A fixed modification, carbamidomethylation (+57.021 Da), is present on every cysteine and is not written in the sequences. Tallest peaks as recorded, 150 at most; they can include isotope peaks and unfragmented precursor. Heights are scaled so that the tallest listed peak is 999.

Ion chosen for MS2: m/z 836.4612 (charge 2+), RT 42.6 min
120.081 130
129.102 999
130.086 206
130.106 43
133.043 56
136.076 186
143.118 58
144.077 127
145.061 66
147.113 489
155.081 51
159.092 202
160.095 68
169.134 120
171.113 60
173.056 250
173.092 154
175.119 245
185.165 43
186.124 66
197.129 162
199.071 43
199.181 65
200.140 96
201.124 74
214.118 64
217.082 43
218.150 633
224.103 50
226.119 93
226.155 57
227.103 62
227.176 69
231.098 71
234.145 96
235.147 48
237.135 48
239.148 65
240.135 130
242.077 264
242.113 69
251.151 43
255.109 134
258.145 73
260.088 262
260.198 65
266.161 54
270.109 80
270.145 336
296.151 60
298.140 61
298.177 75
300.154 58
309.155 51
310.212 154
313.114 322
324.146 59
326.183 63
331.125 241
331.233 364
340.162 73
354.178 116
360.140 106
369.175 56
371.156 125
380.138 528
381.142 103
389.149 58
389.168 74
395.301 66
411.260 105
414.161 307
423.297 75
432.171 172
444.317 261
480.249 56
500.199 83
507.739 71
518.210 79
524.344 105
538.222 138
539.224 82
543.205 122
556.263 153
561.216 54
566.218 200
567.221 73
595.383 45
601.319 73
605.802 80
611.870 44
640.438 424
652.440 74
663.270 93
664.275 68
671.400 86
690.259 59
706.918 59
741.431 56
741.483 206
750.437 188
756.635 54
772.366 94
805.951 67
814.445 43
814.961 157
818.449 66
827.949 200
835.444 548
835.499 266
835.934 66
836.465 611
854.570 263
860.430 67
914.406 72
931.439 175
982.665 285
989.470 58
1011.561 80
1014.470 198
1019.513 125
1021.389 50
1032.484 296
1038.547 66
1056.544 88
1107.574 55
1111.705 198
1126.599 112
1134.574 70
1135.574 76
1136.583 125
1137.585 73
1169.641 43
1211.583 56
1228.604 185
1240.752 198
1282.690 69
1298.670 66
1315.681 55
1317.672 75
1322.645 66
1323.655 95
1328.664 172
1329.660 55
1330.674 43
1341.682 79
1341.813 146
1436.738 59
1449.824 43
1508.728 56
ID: (+43.01)-ESATEEKLTPVLLAK
Estimated confidence: almost certain, 99%
Alternative assignments: none close
Precursor mass error: -0.7 ppm | Backbone bonds with an ion: 13 of 14 | Source protein: Dynactin subunit 2 (DCTN2, Q13561) | Observed mass: 1670.908 Da | Residues whose order the peaks leave open: P10-V11
Peak annotations: 129.102 = y1-18, 218.150 = y2, 836.465 = precursor(2+), 147.113 = y1, 640.438 = y6, 331.233 = y3, 313.114 = b3-18, 414.161 = b4-18, 1032.484 = b9, 982.665 = y9, 242.077 = b2-18, 854.570 = y8, 260.088 = b2, 444.317 = y4, 173.056 = b1, 331.125 = b3, 130.086 = y1-17, 741.483 = y7, 827.949 = precursor-17(2+), 1014.470 = b9-18, 1111.705 = y10, 1240.752 = y11, 750.437 = y14(2+), 1228.604 = b11, 931.439 = b8, 432.171 = b4, 197.129 = internal-PV, 173.092 = internal-AT, 310.212 = internal-PVL, 556.263 = b10-18(2+), 240.135 = internal-EK-18, 543.205 = b5-18, 169.134 = internal-PV-28, 360.140 = internal-TEE, 411.260 = internal-LTPV, 200.140 = y2-18, 671.400 = y12(2+), 605.802 = b11-18(2+), 1341.682 = b12, 298.177 = internal-TPV, 423.297 = internal-PVLL, 389.168 = internal-SATE, 201.124 = y2-17, 258.145 = internal-EK, 914.406 = b8-17, 507.739 = b9-18(2+), 231.098 = internal-TE, 227.176 = internal-LL, 145.061 = a1, 199.181 = internal-LL-28, 690.259 = b6, 706.918 = y13(2+), 1211.583 = b11-17, 741.431 = y14-18(2+), 561.216 = b5, 155.081 = internal-AT-18, 611.870 = y11-18(2+), 130.106 = y1-18 M+1

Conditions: Origin (species): Homo sapiens. The sample: clinical group: histologically normal; time: fetal; material: testis; extract: basic reversed-phase peptide fractionation; method: basic reversed-phase fractionation, LTQ Orbitrap Elite; fraction: 02. Proteins were subjected to digestion with trypsin. MS2 fragmentation method: HCD.